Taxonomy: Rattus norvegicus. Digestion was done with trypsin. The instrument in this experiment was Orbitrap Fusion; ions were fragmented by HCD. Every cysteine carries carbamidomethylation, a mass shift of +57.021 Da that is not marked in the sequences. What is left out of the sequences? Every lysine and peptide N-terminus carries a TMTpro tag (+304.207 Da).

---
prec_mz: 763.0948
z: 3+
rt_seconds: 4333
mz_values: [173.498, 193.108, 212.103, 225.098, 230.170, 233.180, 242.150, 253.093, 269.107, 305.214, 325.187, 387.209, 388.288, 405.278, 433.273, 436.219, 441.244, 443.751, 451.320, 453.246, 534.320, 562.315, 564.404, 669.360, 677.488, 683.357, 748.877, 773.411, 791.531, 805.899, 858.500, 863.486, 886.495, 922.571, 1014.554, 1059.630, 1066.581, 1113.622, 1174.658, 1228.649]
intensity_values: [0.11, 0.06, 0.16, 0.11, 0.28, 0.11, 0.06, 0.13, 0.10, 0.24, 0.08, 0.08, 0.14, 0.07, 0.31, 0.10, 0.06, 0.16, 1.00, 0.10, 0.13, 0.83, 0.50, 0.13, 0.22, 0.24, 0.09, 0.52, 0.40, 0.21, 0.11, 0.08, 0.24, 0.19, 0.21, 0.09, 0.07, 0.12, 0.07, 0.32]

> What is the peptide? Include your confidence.
QEPNLQVDHMNLLK (confidence 0.99)

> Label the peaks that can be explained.
451.320 (y_1), 564.404 (y_2), 677.488 (y_3), 791.531 (y_4), 922.571 (y_5), 1059.630 (y_6), 1174.658 (y_7), 863.486 (y_12²⁺), 433.273 (b_1), 562.315 (b_2), 773.411 (b_4), 886.495 (b_5), 1014.554 (b_6), 1113.622 (b_7), 1228.649 (b_8), 683.357 (b_9²⁺), 748.877 (b_10²⁺), 805.899 (b_11²⁺), 405.278 (a_1), 534.320 (a_2), 858.500 (a_5), 212.103 (internal PN), 225.098 (internal DH-CO), 242.150 (internal LQ), 253.093 (internal DH), 269.107 (internal HM), 325.187 (internal PNL), 453.246 (internal PNLQ), 305.214 (cleaved tag)

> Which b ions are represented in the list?
b1, b2, b4, b5, b6, b7, b8, b9, b10 and b11.